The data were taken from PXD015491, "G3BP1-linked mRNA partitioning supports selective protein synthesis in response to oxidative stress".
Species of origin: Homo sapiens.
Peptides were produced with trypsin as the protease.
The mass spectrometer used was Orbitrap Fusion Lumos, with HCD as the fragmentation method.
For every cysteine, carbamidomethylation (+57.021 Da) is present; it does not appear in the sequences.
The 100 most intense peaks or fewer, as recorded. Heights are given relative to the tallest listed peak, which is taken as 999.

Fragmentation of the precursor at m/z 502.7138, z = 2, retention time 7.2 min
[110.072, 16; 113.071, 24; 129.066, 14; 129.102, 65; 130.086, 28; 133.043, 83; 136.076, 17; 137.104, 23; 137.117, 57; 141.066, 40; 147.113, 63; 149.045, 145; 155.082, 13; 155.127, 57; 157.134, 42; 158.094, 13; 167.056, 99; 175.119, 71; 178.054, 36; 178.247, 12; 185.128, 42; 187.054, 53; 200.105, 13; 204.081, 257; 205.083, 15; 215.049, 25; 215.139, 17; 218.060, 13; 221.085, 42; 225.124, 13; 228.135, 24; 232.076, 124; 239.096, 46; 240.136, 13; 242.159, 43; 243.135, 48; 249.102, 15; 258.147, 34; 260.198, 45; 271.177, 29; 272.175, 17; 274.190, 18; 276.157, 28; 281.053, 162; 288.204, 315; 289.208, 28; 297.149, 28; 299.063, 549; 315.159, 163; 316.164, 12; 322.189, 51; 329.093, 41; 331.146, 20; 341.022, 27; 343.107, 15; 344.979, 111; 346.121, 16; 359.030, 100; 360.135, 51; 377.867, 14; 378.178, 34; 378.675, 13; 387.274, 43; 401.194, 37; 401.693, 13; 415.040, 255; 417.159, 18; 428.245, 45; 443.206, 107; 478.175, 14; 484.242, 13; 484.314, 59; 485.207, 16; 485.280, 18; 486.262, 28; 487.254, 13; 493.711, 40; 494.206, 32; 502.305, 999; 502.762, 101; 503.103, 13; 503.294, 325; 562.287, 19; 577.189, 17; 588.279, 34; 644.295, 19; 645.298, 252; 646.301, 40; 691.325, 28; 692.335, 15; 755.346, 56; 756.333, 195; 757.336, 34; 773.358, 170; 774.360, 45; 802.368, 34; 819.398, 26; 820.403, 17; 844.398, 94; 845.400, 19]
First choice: CAQGCICK[Label:13C(6)15N(2)]
Conf.: high, 99%
Modified residues: a heavy SILAC label on K8
Elemental formula: C31[13C]6H65N11[15N]2O13S3
Monoisotopic mass: 1003.4129 Da
Mass error: +0.2 ppm
Bonds covered: 7 of 7
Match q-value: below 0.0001
Residues whose order the peaks leave open: none
Identified fragments: a2 = 204.081 | y5 = 645.298 | y6-NH3 = 756.333 | y6 = 773.358 | y2 = 315.159 | b2 = 232.076 | y7 = 844.398 | a1 = 133.043 | y1 = 155.127 | y1-H2O = 137.117 | b3 = 360.135 | y6 13C = 774.360 | y3 = 428.245 | precursor-H2O++ = 493.711 | y5 13C = 646.301 | y4 = 588.279 | y6-NH3 13C = 757.336 | precursor-NH3++ = 494.206 | y2-H2O = 297.149 | internal GCI = 331.146 | y7 13C = 845.400 | b4 = 417.159 | b5 = 577.189 | internal QGC = 346.121 | a2 13C = 205.083 | b3-NH3 = 343.107 | y6-NH3++ = 378.675 | y2 13C = 316.164